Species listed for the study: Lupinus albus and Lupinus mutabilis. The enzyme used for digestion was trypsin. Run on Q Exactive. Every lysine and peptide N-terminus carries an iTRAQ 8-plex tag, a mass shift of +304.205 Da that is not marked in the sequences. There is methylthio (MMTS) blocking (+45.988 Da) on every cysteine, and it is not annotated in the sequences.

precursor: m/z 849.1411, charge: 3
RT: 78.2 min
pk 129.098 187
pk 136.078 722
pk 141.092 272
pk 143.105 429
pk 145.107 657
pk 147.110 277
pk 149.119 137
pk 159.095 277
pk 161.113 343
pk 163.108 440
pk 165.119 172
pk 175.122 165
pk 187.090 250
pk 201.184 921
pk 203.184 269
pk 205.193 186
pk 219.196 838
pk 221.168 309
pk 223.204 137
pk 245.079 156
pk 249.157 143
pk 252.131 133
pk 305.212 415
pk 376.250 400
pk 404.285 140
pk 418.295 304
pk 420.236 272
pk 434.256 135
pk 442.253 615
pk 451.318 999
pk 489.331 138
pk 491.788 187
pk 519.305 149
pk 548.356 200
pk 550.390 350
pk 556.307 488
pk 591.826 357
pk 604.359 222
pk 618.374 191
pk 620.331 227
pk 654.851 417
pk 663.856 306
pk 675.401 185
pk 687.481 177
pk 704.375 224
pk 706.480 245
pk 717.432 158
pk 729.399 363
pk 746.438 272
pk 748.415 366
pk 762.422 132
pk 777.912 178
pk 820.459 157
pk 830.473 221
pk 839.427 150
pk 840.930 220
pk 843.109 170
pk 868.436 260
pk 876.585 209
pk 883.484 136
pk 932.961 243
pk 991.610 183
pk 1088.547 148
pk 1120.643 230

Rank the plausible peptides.
  AIN(deam)AAHVEAGSVEN(deam)GIGVVK	99%

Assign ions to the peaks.
451.32 -> y1 | 442.25 -> b6^2 | 556.31 -> b8^2 | 654.85 -> b11-H2O^2 | 305.21 -> intact tag | 376.25 -> b1 | 729.40 -> b5-NH3 | 591.83 -> b9^2 | 550.39 -> y2 | 663.86 -> b11^2 | 746.44 -> b5 | 706.48 -> y4 | 1120.64 -> y8 | 620.33 -> b10^2 | 704.38 -> b12-H2O^2 | 604.36 -> b3 | 876.59 -> y6 | 491.79 -> b7^2 | 675.40 -> b4 | 991.61 -> y7 | 777.91 -> b13^2 | 489.33 -> b2 | 883.48 -> b6

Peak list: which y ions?
y1, y2, y4, y6, y7 and y8.

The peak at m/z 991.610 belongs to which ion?
m/z 991.610 is y7: the last 7 residues (NGIGVVK), charge 1+.